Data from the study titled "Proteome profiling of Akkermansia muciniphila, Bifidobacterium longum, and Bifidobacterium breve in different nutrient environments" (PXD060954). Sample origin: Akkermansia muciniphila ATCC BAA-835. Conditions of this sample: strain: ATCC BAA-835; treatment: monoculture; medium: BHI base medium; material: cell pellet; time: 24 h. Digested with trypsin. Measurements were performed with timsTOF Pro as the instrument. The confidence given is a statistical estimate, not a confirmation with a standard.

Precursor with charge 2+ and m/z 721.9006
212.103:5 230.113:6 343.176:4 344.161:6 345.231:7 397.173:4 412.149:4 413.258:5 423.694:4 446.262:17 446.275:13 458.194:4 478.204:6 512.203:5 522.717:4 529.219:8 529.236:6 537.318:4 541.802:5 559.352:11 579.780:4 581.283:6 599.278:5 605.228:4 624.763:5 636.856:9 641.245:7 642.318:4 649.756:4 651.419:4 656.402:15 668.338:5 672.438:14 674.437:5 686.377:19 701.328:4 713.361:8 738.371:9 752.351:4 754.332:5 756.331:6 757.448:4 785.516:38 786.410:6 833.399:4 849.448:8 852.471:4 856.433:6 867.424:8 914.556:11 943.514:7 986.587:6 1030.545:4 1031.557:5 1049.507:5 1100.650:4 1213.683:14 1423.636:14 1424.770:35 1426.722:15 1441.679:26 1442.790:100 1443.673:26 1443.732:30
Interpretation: TQNNAELLLTGLR, 99%
PTMs: none; Molecular formula: C61H107N19O21; Precursor mass error: -1.6 ppm; Backbone bonds with an ion: 9 of 12; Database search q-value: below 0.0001; Protein match: Transcription termination factor Rho (rho, B2UR37); Protein's organism: Akkermansia muciniphila; Neutral mass: 1441.787 Da
Peak annotations:
y3 345.231
y4 446.275
y5 559.352
y6 672.438
y7 785.516
y8 914.556
y11 1213.683
b2 230.113
b3 344.161
b4 458.194
b5 529.236
b2-H2O 212.103
b5-NH3 512.203
b6-NH3 641.245
b7-NH3 754.332
b8-NH3 867.424
precursor 1442.790